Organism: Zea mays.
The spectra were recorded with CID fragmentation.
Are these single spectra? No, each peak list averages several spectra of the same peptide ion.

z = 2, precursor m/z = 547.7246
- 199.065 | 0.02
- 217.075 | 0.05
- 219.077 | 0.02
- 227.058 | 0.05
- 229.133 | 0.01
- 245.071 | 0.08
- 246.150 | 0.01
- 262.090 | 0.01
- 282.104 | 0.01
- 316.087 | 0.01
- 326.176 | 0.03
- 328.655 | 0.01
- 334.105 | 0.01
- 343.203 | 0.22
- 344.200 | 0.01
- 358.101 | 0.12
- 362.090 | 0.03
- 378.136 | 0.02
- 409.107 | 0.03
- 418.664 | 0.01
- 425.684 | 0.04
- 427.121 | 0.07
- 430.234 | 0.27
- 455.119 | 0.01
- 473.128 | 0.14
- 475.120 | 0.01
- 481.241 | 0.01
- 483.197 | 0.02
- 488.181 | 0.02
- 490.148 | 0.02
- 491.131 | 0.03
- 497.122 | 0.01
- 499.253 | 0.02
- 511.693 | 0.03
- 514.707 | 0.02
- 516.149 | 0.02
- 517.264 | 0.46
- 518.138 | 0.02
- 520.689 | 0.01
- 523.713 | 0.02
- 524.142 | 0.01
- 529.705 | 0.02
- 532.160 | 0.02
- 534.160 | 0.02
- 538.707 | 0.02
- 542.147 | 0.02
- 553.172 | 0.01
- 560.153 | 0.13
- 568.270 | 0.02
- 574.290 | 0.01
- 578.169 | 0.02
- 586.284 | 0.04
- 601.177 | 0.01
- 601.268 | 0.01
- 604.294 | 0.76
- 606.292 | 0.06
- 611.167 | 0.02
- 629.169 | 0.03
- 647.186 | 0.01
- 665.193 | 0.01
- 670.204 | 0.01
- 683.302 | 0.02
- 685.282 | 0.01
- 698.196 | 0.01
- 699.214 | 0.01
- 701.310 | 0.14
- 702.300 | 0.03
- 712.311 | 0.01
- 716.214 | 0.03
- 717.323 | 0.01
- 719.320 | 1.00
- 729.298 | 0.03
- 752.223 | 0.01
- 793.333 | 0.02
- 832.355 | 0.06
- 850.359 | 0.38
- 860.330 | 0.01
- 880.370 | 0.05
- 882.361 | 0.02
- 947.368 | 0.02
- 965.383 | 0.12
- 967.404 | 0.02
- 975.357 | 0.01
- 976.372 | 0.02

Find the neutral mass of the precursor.
The calculation (m/z − 1.00728) × 2 returns 1093.435 Da.

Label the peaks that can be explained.
- 719.320: y7
- 604.294: y6
- 517.264: y5
- 850.359: y8
- 430.234: y4
- 343.203: y3
- 473.128: b4-H2O
- 701.310: y7-H2O
- 560.153: b5-H2O
- 358.101: b3-H2O
- 965.383: y9
- 245.071: b2
- 832.355: y8-H2O
- 217.075: a2
- 586.284: y6-H2O
- 425.684: y8++
- 362.090: int. DMD
- 491.131: b4
- 702.300: y7-NH3
- 326.176: y3-NH3
- 499.253: y5-H2O
- 578.169: b5
- 947.368: y9-H2O
- 483.197: y9++
- 538.707: prec-H2O++
- 316.087: int. MDS-H2O
- 246.150: y2
- 752.223: b7
- 334.105: int. MDS
- 665.193: b6
- 647.186: b6-H2O

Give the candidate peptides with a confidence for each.
EDMDSSSPAR
Estimated confidence: 0.99
Next best: nothing close

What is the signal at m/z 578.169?
m/z 578.169 is labelled b5, which refers to the first 5 residues (EDMDS), charge 1+.

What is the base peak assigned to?
m/z 719.320 is identified as y7, representing the last 7 residues (DSSSPAR), charge 1+.

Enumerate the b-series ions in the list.
b2, b4, b5, b6 and b7.